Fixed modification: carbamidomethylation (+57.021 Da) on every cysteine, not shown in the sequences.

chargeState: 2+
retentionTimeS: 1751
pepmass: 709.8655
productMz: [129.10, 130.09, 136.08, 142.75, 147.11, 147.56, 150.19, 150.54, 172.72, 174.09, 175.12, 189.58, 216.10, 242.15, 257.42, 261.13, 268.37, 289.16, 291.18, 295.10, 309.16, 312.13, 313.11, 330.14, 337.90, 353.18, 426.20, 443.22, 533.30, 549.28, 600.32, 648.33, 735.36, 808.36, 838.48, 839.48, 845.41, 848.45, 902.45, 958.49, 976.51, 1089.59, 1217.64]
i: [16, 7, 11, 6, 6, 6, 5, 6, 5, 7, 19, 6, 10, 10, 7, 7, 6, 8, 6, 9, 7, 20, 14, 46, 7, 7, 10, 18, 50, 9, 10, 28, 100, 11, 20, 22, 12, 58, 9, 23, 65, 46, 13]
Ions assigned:
175.12,y1
533.30,y5
648.33,y6
735.36,y7
848.45,y8
976.51,y9
1089.59,y10
1217.64,y11
330.14,b3
443.22,b4
958.49,y9-H2O
600.32,y11-H2O++
312.13,b3-H2O
313.11,b3-NH3
426.20,b4-NH3
174.09,a2
216.10,int. SQ
242.15,int. QL
Best match: NSQLQISN(+0.98)SSAIR
Match probability: 99%
Mass error: +0.2 ppm
Share of listed intensity explained: 71%
Bond coverage: 8 of 12
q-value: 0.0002
From protein: 2-succinyl-5-enolpyruvyl-6-hydroxy-3-cyclohexene-1-carboxylate synthase (menD, A5FG67)
Protein positions: 382-394
Species: Flavobacterium johnsoniae
Observed mass: 1417.716 Da

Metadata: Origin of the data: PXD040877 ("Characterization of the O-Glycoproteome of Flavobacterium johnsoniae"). Taxon: Flavobacterium johnsoniae UW101. Recorded for this sample: strain: UW101; extract: SDS-PAGE gel bands, trypsin digest. Protease used: trypsin. MS/MS acquired on Orbitrap Fusion Lumos.